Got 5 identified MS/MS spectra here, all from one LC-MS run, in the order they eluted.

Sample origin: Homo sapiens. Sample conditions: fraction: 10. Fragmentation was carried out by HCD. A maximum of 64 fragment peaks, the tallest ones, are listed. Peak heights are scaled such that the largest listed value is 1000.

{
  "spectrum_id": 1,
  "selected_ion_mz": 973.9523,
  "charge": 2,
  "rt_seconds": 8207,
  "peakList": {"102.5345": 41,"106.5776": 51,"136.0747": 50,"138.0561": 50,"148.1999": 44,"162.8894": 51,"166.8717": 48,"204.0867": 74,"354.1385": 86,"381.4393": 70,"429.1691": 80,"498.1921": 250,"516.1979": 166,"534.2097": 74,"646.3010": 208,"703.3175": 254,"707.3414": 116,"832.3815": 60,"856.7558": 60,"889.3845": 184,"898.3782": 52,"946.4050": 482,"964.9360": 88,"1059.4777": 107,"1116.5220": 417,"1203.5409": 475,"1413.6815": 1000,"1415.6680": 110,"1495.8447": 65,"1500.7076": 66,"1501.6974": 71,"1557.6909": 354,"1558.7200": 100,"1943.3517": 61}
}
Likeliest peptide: SGSSAGSPLSGLGGEGPGESEK, fairly confident
Protein's organism: Homo sapiens
Residues whose order the peaks leave open: S1-G6, P8-L9, G14-E15, P17-K22
Peaks accounted for: b6-H2O at 429.1691; b7-H2O at 516.1979; b7 at 534.2097; y6 at 646.3010; y7 at 703.3175; y15 2+ at 707.3414; y9 at 889.3845; y10 at 946.4050; prec-H2O 2+ at 964.9360; y11 at 1059.4777; y12 at 1116.5220; y13 at 1203.5409; y15 at 1413.6815; y16 at 1500.7076

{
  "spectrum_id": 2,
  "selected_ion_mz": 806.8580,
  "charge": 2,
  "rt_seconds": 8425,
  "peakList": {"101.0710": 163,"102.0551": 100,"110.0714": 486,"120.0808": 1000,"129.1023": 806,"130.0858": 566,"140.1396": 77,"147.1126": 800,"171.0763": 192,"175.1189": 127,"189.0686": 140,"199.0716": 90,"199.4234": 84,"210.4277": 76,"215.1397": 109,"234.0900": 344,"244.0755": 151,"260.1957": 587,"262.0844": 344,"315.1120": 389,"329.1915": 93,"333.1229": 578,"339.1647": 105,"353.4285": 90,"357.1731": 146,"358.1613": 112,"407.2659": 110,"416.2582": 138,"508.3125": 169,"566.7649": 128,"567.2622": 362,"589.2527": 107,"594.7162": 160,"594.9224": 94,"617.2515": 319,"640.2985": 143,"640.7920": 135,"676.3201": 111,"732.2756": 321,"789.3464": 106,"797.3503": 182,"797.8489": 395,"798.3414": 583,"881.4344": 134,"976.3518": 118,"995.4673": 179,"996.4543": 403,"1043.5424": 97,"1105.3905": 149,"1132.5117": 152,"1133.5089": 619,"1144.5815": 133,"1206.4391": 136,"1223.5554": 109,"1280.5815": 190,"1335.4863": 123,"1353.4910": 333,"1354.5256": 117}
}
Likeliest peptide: C(cam)TAFHDN(deam)EETFLK, fairly confident
Protein's organism: Homo sapiens
Residues whose order the peaks leave open: C1-T2, N7-E8
Peaks accounted for: E immonium at 102.0551; H immonium at 110.0714; F immonium at 120.0808; y1-H2O at 129.1023; y1-NH3 at 130.0858; y1 at 147.1126; a2 at 234.0900; b2-H2O at 244.0755; y2 at 260.1957; b2 at 262.0844; b3-H2O at 315.1120; b3 at 333.1229; y3 at 407.2659; y4 at 508.3125; y9 2+ at 567.2622; a5 at 589.2527; b10-H2O 2+ at 594.7162; b5 at 617.2515; y10 2+ at 640.7920; y11 2+ at 676.3201; b6 at 732.2756; prec-H2O 2+ at 797.8489; prec-NH3 2+ at 798.3414; y7 at 881.4344; b8 at 976.3518; y8 at 996.4543; b9 at 1105.3905; y9 at 1133.5089; b10 at 1206.4391; y10 at 1280.5815; b11-H2O at 1335.4863; b11 at 1353.4910

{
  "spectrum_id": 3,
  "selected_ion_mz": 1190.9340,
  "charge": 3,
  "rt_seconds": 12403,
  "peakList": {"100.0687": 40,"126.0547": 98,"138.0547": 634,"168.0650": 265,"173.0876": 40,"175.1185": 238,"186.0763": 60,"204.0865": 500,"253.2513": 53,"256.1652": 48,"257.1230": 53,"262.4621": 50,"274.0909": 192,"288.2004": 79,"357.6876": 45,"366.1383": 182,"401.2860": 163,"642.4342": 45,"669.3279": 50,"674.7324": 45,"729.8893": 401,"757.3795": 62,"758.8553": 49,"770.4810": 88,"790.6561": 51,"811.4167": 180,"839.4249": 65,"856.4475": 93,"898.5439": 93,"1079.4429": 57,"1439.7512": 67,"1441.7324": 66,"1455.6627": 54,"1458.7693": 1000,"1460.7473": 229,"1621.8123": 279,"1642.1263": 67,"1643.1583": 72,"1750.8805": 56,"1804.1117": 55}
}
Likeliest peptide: AALNSQTAVQFQQYAAQQYPGNYEQQQILIR picked at isotope +1, fairly confident
Protein's organism: Homo sapiens
Residues whose order the peaks leave open: A1-L3, N4-A8, Q10-A15, A16-Q18, P20-E24, Q27-I28
Peaks accounted for: y1 at 175.1185; b3 at 256.1652; int. QQ at 257.1230; y2 at 288.2004; y3 at 401.2860; y5 at 642.4342; b7-NH3 at 669.3279; y12 2+ at 729.8893; b8 at 757.3795; y6 at 770.4810; y13 2+ at 811.4167; b9-NH3 at 839.4249; b9 at 856.4475; y7 at 898.5439; y12-NH3 at 1441.7324; y12 at 1458.7693; b15 at 1621.8123

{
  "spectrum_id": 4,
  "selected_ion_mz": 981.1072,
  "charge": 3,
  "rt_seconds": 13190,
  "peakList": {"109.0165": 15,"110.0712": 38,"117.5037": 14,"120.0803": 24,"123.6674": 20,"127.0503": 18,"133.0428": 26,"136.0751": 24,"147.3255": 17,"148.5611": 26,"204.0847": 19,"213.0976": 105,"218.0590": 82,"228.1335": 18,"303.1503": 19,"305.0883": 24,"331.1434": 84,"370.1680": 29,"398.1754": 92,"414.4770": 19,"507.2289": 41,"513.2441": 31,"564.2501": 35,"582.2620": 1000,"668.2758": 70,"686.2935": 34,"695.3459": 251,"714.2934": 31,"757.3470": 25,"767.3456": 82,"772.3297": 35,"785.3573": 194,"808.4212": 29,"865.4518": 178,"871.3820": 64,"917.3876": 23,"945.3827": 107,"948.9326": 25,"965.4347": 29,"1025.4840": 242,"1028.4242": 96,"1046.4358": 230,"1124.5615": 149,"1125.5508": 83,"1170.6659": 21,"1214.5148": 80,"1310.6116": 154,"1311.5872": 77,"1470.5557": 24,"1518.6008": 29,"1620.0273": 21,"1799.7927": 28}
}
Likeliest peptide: C(cam)GPGGGSLVC(cam)TPASC(cam)GLGEVC(cam)GLLPSGQHG, confident
Protein's organism: Homo sapiens
Residues whose order the peaks leave open: C1-G2, P3-L8, P12-A13, S14-G16, G18-E19, P25-S26, G27-Q28, H29-G30
Peaks accounted for: H immonium at 110.0712; a1 at 133.0428; y2 at 213.0976; b2 at 218.0590; int. GLG at 228.1335; int. SC(cam)G at 305.0883; int. C(cam)GL at 331.1434; int. PSGQ at 370.1680; y4 at 398.1754; int. PSGQH at 507.2289; y10 2+ at 513.2441; y6-H2O at 564.2501; y6 at 582.2620; b8-H2O at 668.2758; b8 at 686.2935; y7 at 695.3459; b9-H2O at 767.3456; b9 at 785.3573; y8 at 808.4212; y9 at 865.4518; b10 at 945.3827; y10 at 1025.4840; b11-H2O at 1028.4242; b11 at 1046.4358; y11 at 1124.5615; b13 at 1214.5148; y13 at 1310.6116; b16 at 1518.6008

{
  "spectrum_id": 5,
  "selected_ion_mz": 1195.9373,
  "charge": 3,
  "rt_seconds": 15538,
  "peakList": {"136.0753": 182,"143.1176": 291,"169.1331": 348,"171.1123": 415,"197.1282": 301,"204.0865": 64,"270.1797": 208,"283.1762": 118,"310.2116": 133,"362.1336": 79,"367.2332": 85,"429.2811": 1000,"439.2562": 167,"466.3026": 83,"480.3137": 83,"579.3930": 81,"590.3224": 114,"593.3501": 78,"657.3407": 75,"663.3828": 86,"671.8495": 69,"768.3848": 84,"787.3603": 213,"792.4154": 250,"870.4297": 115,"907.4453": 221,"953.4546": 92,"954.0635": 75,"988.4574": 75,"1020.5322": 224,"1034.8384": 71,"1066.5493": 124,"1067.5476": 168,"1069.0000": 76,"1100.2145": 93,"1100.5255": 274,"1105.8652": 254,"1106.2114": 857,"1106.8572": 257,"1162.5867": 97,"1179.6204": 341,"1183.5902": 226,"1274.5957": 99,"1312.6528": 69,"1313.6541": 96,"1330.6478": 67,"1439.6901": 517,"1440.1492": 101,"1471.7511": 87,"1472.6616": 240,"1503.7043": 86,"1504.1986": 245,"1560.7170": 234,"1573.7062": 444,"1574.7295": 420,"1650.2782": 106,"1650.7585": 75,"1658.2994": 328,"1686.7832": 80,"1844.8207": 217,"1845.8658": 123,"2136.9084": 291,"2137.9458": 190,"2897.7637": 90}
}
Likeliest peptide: GLVPVLENSQGQLIYESAITC(cam)EYLDEAYPGKK picked at isotope +1, fairly confident
Protein's organism: Homo sapiens
Residues whose order the peaks leave open: G1-L2, E7-Q10, G11-I14, Y15-A18, A27-Y28, P29-K32
Peaks accounted for: Y immonium at 136.0753; a2 at 143.1176; int. VP-CO at 169.1331; b2 at 171.1123; int. VP at 197.1282; b3 at 270.1797; int. PGK at 283.1762; int. LVP at 310.2116; b4 at 367.2332; y4 at 429.2811; int. PVLE at 439.2562; b5 at 466.3026; b6 at 579.3930; y6 at 663.3828; y13 2+ at 787.3603; y7 at 792.4154; y15-H2O 2+ at 870.4297; y8 at 907.4453; y9 at 1020.5322; y18 2+ at 1069.0000; y29 3+ at 1105.8652; y10 at 1183.5902; y22 2+ at 1274.5957; y11 at 1312.6528; y11 13C at 1313.6541; y12 at 1472.6616; y26 2+ at 1503.7043; y26 2+ 13C at 1504.1986; y13 at 1573.7062; y29 2+ at 1658.2994; y14 at 1686.7832